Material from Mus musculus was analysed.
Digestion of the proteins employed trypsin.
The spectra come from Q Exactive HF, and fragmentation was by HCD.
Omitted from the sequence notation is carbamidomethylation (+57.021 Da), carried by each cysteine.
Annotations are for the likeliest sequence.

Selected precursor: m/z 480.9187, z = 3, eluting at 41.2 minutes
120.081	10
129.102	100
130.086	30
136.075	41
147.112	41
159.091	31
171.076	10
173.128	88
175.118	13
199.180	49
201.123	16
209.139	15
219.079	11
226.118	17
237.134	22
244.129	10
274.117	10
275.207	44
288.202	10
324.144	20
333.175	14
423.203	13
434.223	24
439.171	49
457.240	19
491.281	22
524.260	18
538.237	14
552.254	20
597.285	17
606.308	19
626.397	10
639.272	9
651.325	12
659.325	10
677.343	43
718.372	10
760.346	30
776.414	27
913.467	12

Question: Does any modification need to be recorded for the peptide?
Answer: Yes. The peptide carries the following: deamidation on N8.

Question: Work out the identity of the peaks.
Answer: 129.102 -> y1-H2O; 130.086 -> y1-NH3; 147.112 -> y1; 159.091 -> Imm-W; 199.180 -> a2; 275.207 -> y2; 333.175 -> b5^2+; 439.171 -> DWH internal; 457.240 -> y8^2+; 491.281 -> y4; 538.237 -> DWHV internal; 552.254 -> LDWH internal; 606.308 -> y5; 677.343 -> y6; 776.414 -> y7; 913.467 -> y8

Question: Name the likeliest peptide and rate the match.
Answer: ILDWHVAN[+0.9840]TDKK (99%)